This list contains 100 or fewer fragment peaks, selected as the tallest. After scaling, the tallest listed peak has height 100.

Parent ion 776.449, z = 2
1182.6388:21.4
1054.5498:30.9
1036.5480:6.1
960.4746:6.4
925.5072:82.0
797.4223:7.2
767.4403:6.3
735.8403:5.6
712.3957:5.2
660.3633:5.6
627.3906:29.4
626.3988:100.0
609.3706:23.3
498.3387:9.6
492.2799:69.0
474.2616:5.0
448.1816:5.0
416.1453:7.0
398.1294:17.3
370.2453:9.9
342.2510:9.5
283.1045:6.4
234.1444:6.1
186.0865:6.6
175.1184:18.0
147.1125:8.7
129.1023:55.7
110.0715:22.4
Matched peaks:
175.1184	y1+
626.3988	y6+
925.5072	y9+
1054.5498	y10+
1182.6388	y11+
712.3957	y14++
370.2453	b4+
498.3387	b5+
1036.5480	y10-H2O+
609.3706	b6-H2O+
342.2510	a4+
767.4403	p-H2O++
Sequence: KAGLKEPSDPLVAAR (90%)
Mods: none
Calculated monoisotopic mass: 1550.8780 Da
Matched intensity: 55%
Bonds covered: 6 of 14
Measured neutral mass: 1550.883 Da
Order not fixed by the main ion series: A2-L4, P7-D9, P10-A14

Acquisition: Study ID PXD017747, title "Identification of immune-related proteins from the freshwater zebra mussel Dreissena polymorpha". The sample under study is from Dreissena polymorpha. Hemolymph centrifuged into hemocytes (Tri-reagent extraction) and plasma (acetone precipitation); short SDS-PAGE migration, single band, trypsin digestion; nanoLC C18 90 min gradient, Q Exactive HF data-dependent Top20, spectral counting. Cleaved with trypsin. Instrument | Q Exactive HF.